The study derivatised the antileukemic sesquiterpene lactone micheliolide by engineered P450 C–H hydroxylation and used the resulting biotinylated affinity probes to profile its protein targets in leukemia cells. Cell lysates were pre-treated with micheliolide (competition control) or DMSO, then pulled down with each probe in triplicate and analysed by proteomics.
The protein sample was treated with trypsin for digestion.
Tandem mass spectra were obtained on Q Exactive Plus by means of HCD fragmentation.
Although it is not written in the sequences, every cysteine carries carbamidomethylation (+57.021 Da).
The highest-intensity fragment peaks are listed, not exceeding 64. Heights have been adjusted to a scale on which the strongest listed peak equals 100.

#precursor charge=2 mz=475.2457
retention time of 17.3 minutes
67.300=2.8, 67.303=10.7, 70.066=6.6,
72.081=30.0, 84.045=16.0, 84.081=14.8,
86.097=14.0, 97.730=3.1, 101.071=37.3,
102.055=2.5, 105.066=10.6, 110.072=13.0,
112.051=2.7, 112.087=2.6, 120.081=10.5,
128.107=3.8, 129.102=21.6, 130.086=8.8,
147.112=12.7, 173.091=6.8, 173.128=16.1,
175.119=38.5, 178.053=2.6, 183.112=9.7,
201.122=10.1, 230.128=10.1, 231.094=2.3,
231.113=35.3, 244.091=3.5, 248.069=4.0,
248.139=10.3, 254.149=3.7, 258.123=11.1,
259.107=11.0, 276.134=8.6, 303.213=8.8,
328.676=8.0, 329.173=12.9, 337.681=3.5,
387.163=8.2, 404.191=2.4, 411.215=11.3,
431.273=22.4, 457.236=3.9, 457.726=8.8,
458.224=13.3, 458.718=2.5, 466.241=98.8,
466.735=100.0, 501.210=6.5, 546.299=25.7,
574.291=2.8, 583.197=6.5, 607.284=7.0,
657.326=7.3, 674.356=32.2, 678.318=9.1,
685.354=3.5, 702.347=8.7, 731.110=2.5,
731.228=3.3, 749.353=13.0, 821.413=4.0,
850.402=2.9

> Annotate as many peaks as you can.
84.045 is immonium Q-NH3 | 84.081 is immonium K-NH3 | 101.071 is a1 | 112.087 is immonium R-NH3 | 120.081 is immonium F | 175.119 is y1 | 244.091 is internal QD | 248.139 is a2 | 258.123 is b2-H2O | 259.107 is b2-NH3 | 276.134 is b2 | 303.213 is y2 | 328.676 is y5-H2O++ | 329.173 is y5-NH3++ | 337.681 is y5++ | 387.163 is b3-NH3 | 404.191 is b3 | 411.215 is y6++ | 431.273 is y3 | 466.241 is p-H2O++ | 466.735 is p-NH3++ | 501.210 is b4-H2O | 546.299 is y4 | 657.326 is y5-NH3 | 674.356 is y5 | 821.413 is y6

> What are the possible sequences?
* QFQDQKR [very strong, 99%]

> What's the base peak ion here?
The peak at m/z 466.735 is assigned to p-NH3++, which represents the whole peptide after loss of ammonia.

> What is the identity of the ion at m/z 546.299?
Peak m/z 546.299 -> y4: the last 4 residues (DQKR), charge 1+.

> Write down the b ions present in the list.
b2 and b3.

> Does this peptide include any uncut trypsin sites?
The chain stayed uncut after K6, which makes 1.